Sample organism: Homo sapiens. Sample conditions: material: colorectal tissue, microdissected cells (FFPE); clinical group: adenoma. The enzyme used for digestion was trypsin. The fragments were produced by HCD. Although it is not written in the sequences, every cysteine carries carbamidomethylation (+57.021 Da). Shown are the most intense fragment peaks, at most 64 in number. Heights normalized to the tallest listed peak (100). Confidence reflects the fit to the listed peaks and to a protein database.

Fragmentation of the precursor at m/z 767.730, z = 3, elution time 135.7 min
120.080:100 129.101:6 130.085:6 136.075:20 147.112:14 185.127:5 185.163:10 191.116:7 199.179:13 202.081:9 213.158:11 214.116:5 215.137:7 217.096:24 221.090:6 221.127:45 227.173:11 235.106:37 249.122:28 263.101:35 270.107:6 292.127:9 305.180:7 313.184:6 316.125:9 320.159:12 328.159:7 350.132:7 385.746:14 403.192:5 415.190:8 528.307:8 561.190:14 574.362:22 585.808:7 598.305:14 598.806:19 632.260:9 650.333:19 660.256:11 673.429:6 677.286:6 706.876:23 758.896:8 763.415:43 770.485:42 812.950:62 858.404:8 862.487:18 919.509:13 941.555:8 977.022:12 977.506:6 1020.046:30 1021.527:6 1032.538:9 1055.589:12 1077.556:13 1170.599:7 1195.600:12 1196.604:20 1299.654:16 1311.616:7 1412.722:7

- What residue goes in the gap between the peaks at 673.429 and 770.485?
  Difference 97.056, in line with proline (P) (residue mass 97.053).

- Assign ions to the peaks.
  120.080: F immonium
812.950: y15²⁺
763.415: y14²⁺
770.485: y7
235.106: a2
263.101: b2
1020.046: y19²⁺
706.876: y13²⁺
574.362: y5
650.333: y12²⁺
862.487: y16²⁺
1299.654: y12
147.112: y1
561.190: b5-NH3
385.746: y7²⁺
919.509: y17²⁺
1077.556: y20²⁺
199.179: internal LI-CO
1055.589: y10
213.158: internal VL
660.256: b6-NH3
227.173: internal LI
185.163: internal VL-CO
202.081: internal SN
316.125: internal SNN
415.190: internal SNNV
941.555: y9
328.159: internal NNV
585.808: y11²⁺
350.132: b3
129.101: y1-H2O
313.184: internal NVV
677.286: b6
130.085: y1-NH3
673.429: y6
214.116: internal NV

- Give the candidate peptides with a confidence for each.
  FDSNNVVLIEDNGNPVGTRIK, almost certain, 99%

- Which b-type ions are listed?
  b2, b3 and b6.

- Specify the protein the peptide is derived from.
  Large ribosomal subunit protein uL14m (MRPL14, Q6P1L8), residues 100 to 120.

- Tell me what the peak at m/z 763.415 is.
  It is y14²⁺ at m/z 763.415: the last 14 residues (LIEDNGNPVGTRIK), charge 2+.